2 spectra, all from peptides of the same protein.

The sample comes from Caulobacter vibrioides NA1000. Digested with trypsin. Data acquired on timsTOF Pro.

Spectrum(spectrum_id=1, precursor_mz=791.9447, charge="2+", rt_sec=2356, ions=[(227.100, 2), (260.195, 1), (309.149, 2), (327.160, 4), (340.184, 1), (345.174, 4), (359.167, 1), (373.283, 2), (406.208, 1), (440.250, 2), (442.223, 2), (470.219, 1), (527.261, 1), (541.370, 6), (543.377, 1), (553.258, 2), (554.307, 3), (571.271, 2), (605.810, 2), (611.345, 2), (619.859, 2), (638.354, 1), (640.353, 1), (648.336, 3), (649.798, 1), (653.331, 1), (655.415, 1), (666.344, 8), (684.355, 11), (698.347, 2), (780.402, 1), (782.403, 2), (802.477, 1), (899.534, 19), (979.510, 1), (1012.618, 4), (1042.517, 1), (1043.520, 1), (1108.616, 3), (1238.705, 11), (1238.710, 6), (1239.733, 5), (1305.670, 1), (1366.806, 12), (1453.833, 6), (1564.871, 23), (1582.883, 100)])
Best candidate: ESKPELPFNPALLK
Confidence in the match: 99%
Fragment annotation: 260.195 -> y2, 340.184 -> internal PEL, 345.174 -> b3, 373.283 -> y3, 442.223 -> b4, 527.261 -> internal PFNPA, 541.370 -> y5, 553.258 -> b5-18, 571.271 -> b5, 605.810 -> b11^2, 611.345 -> y11-17^2, 619.859 -> y11^2, 655.415 -> y6, 666.344 -> b6-18, 684.355 -> b6, 698.347 -> internal PELPFN, 802.477 -> y7, 899.534 -> y8, 1012.618 -> y9, 1042.517 -> b9, 1043.520 -> b9 isotope, 1238.710 -> y11, 1305.670 -> b12-18, 1366.806 -> y12, 1453.833 -> y13, 1582.883 -> p

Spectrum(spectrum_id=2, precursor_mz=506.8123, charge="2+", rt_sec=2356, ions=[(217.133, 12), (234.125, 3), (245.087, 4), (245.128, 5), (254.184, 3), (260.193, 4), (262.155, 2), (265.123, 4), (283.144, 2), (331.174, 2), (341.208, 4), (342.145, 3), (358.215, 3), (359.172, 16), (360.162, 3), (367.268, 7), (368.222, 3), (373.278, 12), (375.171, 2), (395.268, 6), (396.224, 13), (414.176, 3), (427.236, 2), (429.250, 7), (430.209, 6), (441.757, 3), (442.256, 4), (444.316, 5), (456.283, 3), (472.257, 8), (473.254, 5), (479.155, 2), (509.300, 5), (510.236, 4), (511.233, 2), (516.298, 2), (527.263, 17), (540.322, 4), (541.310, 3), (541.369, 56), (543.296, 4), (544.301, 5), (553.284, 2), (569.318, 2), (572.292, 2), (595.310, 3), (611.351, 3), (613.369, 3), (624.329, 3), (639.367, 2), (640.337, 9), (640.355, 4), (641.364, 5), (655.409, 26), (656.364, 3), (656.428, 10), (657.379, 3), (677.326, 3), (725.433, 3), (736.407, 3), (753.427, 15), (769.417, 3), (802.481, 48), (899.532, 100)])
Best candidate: LPFNPALLK
Confidence in the match: 99%
Fragment annotation: 217.133 -> internal PF-28, 245.128 -> internal PF, 260.193 -> y2, 358.215 -> b3, 359.172 -> internal PFN, 373.278 -> y3, 396.224 -> internal NPAL, 430.209 -> internal FNPA, 441.757 -> y8-17^2, 444.316 -> y4, 472.257 -> b4, 527.263 -> internal PFNPA, 541.310 -> a5, 541.369 -> y5, 569.318 -> b5, 640.337 -> b6, 655.409 -> y6, 725.433 -> a7, 736.407 -> b7-17, 753.427 -> b7, 802.481 -> y7, 899.532 -> y8

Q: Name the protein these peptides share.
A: DNA-directed RNA polymerase subunit alpha (rpoA, B8H4F8).

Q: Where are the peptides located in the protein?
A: ESKPELPFNPALLK (243-256), LPFNPALLK (248-256).

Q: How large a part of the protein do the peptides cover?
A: 4% coverage, from 14 of 338 residues.